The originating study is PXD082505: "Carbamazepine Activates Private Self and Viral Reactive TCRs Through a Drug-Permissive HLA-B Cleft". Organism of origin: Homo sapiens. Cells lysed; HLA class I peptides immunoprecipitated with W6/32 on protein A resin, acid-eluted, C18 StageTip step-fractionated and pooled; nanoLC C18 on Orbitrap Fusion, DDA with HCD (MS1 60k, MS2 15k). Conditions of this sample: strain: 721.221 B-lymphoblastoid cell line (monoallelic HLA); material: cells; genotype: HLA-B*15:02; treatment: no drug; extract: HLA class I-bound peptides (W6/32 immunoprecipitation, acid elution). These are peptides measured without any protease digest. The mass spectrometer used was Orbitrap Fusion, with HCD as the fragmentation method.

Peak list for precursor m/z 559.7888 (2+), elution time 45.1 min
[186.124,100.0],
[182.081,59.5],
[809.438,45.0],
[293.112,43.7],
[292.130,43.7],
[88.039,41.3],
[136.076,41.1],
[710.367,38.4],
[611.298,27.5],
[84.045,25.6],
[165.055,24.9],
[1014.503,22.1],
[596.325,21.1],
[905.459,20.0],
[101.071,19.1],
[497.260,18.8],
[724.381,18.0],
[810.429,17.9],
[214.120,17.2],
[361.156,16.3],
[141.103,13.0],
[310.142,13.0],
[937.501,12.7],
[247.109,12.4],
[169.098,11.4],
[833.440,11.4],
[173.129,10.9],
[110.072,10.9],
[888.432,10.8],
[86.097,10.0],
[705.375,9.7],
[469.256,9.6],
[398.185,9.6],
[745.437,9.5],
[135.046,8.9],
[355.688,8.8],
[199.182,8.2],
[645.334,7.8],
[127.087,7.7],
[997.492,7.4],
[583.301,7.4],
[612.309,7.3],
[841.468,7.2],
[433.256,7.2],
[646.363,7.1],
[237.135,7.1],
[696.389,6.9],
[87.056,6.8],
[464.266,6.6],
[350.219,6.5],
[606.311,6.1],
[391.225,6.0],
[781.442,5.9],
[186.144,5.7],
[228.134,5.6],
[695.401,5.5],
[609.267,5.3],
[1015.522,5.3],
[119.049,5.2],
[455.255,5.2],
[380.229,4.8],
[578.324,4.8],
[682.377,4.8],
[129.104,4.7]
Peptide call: NVM[Oxidation]IHVVQY [secure]
Modifications: oxidation on M3
Formula: C50H79N13O14S
Precursor error: +3.6 ppm
Intensity explained: 66%
Source protein: Polyprenal reductase (SRD5A3, Q9H8P0)
Protein's organism: Homo sapiens
Annotation:
* 182.081 = y1
* 310.142 = y2
* 645.334 = y5
* 905.459 = y7
* 214.120 = b2
* 361.156 = b3
* 611.298 = b5
* 710.367 = b6
* 355.688 = b6 2+
* 809.438 = b7
* 937.501 = b8
* 469.256 = b8 2+
* 292.130 = y2-H2O
* 293.112 = y2-NH3
* 888.432 = y7-NH3
* 745.437 = b7-CH4SO
* 87.056 = a1
* 186.124 = a2
* 583.301 = a5
* 682.377 = a6
* 781.442 = a7
* 228.134 = int VQ
* 237.135 = int HV
* 350.219 = int IHV
* 398.185 = int M[Oxidation]IH
* 464.266 = int HVVQ
* 497.260 = int VM[Oxidation]IH
* 84.045 = immonium Q-NH3
* 86.097 = immonium L/I
* 101.071 = immonium Q
* 110.072 = immonium H
* 136.076 = immonium Y